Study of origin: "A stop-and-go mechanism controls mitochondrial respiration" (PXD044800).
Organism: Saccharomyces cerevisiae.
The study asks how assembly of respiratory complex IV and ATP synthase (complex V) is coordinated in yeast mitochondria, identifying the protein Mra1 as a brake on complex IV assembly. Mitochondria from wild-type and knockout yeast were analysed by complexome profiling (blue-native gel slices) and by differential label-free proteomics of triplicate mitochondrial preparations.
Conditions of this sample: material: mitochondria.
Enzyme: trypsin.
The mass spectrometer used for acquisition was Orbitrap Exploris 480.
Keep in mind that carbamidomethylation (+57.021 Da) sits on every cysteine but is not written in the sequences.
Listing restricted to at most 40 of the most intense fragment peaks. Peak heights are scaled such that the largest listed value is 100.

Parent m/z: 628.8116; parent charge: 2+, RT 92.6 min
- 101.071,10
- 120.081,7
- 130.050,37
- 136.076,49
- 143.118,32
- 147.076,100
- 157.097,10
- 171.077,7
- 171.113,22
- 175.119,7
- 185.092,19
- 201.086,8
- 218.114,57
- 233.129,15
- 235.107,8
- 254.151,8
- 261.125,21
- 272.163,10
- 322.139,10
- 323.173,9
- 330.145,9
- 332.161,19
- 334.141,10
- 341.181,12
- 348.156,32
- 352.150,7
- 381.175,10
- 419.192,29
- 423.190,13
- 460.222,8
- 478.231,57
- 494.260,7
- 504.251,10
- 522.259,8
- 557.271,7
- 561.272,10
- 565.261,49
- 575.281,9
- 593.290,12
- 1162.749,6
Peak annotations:
mz,ion
147.076,y1 +Q
218.114,y2 +A
381.175,y3 +Y
478.231,y4 +P
565.261,y5 +S
171.113,b2 +GI
272.163,b3 +T
522.259,b5 +SY
593.290,b6 +A
130.050,y1-17
201.086,y2-17
460.222,y4-18
254.151,b3-18
341.181,b4-18
504.251,b5-18
575.281,b6-18
143.118,a2
494.260,a5
157.097,internal-SP-28
185.092,internal-SP
233.129,internal-PY-28
235.107,internal-YA
261.125,internal-PY
322.139,internal-SYA
330.145,internal-SPY-18
332.161,internal-PYA
334.141,internal-TSY-18
348.156,internal-SPY
352.150,internal-TSY
419.192,internal-SPYA
423.190,internal-TSYA
101.071,Imm-Q
136.076,Imm-Y
What it could be:
  GITSYAVSPYAQ | 99%
PTMs: none
Formula: C57H85N13O19
Bond coverage: 9 of 11
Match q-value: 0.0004
Taxon: Saccharomyces cerevisiae
Order not fixed by the main ion series: G1-I2, S4-Y5